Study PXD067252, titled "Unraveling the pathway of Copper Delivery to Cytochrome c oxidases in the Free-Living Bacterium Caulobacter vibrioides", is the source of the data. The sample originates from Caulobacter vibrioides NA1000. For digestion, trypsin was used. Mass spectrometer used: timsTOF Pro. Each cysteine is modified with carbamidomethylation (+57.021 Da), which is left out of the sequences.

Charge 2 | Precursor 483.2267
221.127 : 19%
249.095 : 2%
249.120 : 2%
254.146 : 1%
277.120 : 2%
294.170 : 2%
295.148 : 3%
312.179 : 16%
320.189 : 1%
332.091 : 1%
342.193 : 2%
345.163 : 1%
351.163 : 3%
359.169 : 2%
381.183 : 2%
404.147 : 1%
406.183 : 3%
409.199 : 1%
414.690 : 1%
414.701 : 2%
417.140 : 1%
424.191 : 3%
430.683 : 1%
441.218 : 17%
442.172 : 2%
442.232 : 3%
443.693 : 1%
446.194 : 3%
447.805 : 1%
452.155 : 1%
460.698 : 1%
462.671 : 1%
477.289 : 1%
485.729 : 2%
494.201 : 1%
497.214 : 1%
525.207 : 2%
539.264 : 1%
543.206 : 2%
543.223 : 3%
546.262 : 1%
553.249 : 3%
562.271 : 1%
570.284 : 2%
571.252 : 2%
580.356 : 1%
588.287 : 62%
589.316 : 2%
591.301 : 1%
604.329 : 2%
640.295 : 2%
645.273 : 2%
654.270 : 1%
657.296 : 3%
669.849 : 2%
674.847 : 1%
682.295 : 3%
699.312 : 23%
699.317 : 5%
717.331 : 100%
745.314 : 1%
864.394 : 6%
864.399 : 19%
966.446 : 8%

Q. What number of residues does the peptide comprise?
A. A total of 7 residues.

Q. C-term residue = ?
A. That is arginine (R).

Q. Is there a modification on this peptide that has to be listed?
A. No.

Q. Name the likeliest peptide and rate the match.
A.
1. TFEFEHR | firm, 99%

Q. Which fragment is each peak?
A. 717.331 = y5+; 588.287 = y4+; 864.399 = y6+; 221.127 = a2+; 441.218 = y3+; 312.179 = y2+; 699.317 = y5-H2O+; 424.191 = y3-NH3+; 295.148 = y2-NH3+; 249.120 = b2+; 570.284 = y4-H2O+; 277.120 = FE internal; 359.169 = y5++; 654.270 = b5+

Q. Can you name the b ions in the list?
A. b2 and b5.

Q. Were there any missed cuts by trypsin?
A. Count: 0.